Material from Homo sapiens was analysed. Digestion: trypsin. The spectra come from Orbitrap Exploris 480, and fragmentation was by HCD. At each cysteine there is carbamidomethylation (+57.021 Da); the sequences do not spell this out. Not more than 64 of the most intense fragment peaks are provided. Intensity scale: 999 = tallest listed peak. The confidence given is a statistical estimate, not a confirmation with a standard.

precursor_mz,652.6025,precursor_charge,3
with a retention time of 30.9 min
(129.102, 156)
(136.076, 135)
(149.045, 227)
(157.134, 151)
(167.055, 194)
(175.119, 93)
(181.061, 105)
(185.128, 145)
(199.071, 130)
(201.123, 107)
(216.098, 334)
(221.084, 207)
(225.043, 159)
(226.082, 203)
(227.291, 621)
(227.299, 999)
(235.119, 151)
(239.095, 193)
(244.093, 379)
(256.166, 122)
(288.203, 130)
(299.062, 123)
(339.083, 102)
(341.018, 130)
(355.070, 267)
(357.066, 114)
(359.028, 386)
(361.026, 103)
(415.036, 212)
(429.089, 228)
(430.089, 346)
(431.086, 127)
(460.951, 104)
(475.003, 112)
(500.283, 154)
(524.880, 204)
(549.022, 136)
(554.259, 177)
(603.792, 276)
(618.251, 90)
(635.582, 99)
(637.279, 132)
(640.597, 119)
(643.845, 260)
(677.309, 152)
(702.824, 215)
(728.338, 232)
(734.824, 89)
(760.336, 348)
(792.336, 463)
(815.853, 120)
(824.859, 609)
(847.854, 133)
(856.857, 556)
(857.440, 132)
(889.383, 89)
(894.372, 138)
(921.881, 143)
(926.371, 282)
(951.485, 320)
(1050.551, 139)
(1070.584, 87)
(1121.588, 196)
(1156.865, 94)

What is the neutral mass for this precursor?
Take the m/z, subtract 1.00728, multiply what remains by 3, and you get 1954.786 Da.

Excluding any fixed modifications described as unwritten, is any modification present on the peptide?
Yes, it carries oxidation on M6 and oxidation on M9.

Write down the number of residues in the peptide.
A total of 15 residues.

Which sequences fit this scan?
#1 NEEDDM[+15.9949]VEM[+15.9949]EEERLR (confidence 99%)

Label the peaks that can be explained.
  175.119 y1
  288.203 y2
  554.259 y8²⁺
  603.792 y9²⁺
  677.309 y10²⁺
  734.824 y11²⁺
  792.336 y12²⁺
  856.857 y13²⁺
  244.093 b2
  702.824 y11-CH4SO²⁺
  760.336 y12-CH4SO²⁺
  824.859 y13-CH4SO²⁺
  847.854 y13-H2O²⁺
  226.082 b2-H2O
  216.098 a2
Likely also present: AIAVTVQEM[+15.9949]VTK (2+), giving b2 185.128, b3 256.166, y8 951.485, y9 1050.551, y10 1121.588